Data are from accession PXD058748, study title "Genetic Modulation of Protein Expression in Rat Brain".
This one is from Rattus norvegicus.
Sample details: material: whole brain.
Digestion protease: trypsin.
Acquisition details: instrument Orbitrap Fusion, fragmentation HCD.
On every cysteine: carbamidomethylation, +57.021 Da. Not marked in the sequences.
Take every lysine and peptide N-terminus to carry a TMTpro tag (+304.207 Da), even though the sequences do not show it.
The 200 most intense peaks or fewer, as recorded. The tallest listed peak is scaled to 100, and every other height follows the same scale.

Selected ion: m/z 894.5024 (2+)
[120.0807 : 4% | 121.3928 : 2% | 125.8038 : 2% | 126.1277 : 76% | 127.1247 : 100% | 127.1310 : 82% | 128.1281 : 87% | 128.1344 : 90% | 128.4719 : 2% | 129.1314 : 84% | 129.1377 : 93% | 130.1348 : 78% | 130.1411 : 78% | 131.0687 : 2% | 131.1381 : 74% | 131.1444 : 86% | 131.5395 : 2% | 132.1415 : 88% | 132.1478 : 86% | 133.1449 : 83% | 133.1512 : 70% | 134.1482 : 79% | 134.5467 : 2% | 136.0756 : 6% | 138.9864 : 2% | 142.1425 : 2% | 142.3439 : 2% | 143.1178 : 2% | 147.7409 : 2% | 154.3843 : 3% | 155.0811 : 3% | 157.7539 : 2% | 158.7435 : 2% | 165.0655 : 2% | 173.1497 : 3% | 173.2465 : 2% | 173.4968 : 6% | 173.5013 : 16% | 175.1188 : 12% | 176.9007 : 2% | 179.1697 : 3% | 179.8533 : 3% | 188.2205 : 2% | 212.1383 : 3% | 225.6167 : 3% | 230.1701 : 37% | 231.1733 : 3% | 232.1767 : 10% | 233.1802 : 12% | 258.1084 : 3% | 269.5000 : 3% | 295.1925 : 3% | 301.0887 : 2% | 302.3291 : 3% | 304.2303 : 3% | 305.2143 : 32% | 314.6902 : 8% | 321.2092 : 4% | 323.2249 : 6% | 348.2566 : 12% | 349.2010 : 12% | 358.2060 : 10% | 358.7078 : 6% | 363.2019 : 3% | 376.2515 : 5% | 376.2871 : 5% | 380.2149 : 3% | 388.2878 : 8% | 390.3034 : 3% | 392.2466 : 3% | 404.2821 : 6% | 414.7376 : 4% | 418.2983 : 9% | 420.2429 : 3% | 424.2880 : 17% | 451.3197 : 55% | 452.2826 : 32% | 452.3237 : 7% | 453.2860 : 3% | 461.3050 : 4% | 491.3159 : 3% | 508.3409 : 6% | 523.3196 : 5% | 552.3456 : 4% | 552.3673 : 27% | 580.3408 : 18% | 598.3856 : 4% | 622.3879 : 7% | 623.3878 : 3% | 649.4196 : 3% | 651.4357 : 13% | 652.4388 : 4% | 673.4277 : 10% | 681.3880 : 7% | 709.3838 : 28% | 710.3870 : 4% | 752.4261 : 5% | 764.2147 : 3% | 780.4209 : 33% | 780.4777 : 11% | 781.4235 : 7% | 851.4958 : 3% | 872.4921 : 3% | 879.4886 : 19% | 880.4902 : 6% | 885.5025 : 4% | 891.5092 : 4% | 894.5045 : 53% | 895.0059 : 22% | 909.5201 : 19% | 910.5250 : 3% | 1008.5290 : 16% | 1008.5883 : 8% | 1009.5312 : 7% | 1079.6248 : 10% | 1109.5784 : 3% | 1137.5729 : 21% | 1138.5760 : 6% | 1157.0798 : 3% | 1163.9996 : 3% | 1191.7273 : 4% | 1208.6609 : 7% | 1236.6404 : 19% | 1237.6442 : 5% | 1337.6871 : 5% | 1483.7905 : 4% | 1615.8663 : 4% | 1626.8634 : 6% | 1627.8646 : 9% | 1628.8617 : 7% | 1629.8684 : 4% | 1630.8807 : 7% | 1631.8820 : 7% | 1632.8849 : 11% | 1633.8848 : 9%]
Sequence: FQEAVEEVTK - 0.99
Chemical formula: C68[13C]14H132N14[15N]4O25
Theoretical neutral mass: 1786.9962 Da
Intensity explained: 82%
Cleavages seen: 9 of 9
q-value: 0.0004
Protein's organism: Rattus norvegicus
Neutral mass: 1786.990 Da
Order not shown by the fragments: none
Peak labels:
y1 +K 451.3197
y2 +T 552.3673
y3 +V 651.4357
y4 +E 780.4777
y5 +E 909.5201
y6 +V 1008.5883
y7 +A 1079.6248
y8 +E 1208.6609
b1 +F 452.2826
b2 +Q 580.3408
b3 +E 709.3838
b4 +A 780.4209
b5 +V 879.4886
b6 +E 1008.5290
b7 +E 1137.5729
b8 +V 1236.6404
b9 +T 1337.6871
y5-H2O 891.5092
a1 424.2880
a2 552.3456
a3 681.3880
a4 752.4261
a5 851.4958
a7 1109.5784
prec-H2O^2 885.5025
prec^2 894.5045
QE internal 258.1084
immonium F 120.0807
tag ion 305.2143
tag reporter 126.1277
tag reporter 127.1247
tag reporter 127.1310
tag reporter 128.1281
tag reporter 128.1344
tag reporter 129.1314
tag reporter 129.1377
tag reporter 130.1348
tag reporter 130.1411
tag reporter 131.1381
tag reporter 131.1444
tag reporter 132.1415
tag reporter 132.1478
tag reporter 133.1449
tag reporter 133.1512
tag reporter 134.1482
y1+i 452.3237
b1+i 453.2860
y3+i 652.4388
b3+i 710.3870
b4+i 781.4235
b5+i 880.4902
prec^2+i 895.0059
y5+i 910.5250
b6+i 1009.5312
b7+i 1138.5760
b8+i 1237.6442